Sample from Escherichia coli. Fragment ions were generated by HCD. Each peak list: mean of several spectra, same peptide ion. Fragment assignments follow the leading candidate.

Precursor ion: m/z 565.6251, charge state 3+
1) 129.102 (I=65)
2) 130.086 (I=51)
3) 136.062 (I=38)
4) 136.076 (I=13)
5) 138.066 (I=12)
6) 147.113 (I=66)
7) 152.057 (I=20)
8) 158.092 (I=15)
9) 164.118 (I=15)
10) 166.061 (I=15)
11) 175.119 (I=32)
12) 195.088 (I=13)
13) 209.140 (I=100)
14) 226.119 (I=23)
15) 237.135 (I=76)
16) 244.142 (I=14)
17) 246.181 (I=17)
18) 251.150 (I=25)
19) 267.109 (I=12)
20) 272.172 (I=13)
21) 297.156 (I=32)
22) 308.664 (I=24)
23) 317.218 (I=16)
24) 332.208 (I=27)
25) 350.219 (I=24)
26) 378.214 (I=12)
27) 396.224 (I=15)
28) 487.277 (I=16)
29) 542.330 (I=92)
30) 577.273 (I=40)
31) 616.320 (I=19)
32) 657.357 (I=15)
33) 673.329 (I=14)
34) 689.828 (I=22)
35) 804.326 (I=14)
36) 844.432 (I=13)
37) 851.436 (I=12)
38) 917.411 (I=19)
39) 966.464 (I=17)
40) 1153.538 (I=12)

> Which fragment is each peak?
ion	m/z
y1 +K	147.113
y2 +V	246.181
y3 +A	317.218
y5 +PQ	542.330
y6 +D	657.357
y8 +GH	851.436
y9 +D	966.464
y12(2+) +HEI	673.329
b2 +HV	237.135
b3 +I	350.219
b4 +H	487.277
b4(2+)	244.142
b5 +E	616.320
b5(2+)	308.664
b7 +ID	844.432
b10 +GHD	1153.538
b10(2+)	577.273
b12(2+) +PQ	689.828
y1-H2O	129.102
y1-NH3	130.086
b3-H2O	332.208
a2	209.140
GH internal	195.088
PQ internal	226.119
IH internal	251.150
HE internal	267.109
PQA internal	297.156
PQAV internal	396.224

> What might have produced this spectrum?
HVIHEIDGHDPQAVK [very high]

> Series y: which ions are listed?
y1, y2, y3, y5, y6, y8, y9 and y12.

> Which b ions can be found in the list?
b2, b3, b4, b5, b7, b10 and b12.